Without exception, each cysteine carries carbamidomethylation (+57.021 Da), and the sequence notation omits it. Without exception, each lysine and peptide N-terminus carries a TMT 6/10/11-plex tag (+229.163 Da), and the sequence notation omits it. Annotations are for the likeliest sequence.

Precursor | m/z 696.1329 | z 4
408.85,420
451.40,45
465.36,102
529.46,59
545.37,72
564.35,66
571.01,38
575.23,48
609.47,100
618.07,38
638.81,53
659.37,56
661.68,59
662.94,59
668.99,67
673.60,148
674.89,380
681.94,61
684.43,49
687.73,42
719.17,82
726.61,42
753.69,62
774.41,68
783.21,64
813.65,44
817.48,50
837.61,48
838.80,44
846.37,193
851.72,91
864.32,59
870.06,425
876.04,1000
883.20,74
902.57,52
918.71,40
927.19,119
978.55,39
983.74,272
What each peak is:
978.55 y6
719.17 y10++
783.21 y11++ +Q
927.19 y13++ +CQ
983.74 y14++ +I
408.85 b3++ +NKD
465.36 b4++ +I
609.47 b6++ +CQ
817.48 b9++ +QCQ
846.37 b10++ +G
902.57 b11++ +L
870.06 b16+++
684.43 b2-NH3
673.60 b7++ or a2
Sequence: NKDICQQCQGLGFIKER (confidence 99%)
Theoretical neutral mass: 2780.5034 Da
Stretches of unproven order: N1-D3, C5-Q6, C8-Q9, G12-E16

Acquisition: Derived from Saccharomyces cerevisiae. Recorded for this sample: run type: fraction series; method: TMT 2-plex, multinotch SPS-MS3, Orbitrap Fusion; fraction: super-fraction 12. Fragment masses are of low resolution, good to about 0.5 m/z.